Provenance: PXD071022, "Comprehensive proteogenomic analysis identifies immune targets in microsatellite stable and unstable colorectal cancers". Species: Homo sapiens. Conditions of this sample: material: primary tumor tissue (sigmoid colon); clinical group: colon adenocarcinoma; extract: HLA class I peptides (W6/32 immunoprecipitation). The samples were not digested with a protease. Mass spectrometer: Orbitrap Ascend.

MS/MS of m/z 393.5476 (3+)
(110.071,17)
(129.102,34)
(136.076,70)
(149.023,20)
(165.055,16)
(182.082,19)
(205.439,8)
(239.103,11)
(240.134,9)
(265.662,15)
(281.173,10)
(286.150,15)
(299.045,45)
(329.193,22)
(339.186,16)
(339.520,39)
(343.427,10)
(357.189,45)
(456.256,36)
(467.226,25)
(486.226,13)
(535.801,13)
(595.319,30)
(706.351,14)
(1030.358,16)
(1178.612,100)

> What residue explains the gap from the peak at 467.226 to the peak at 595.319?
Subtraction gives 128.093, which matches the residue mass of lysine (K) (128.095).

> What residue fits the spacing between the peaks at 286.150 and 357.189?
Peak-to-peak difference 71.039; matches alanine (A), residue mass 71.037.

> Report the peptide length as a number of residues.
9 residues in total.

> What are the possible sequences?
- REAVQKERY, secure

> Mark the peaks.
182.08 [y1], 467.23 [y3], 595.32 [y4], 286.15 [b2], 357.19 [b3], 456.26 [b4], 706.35 [y5-NH3], 329.19 [a3], 136.08 [imm(Y)]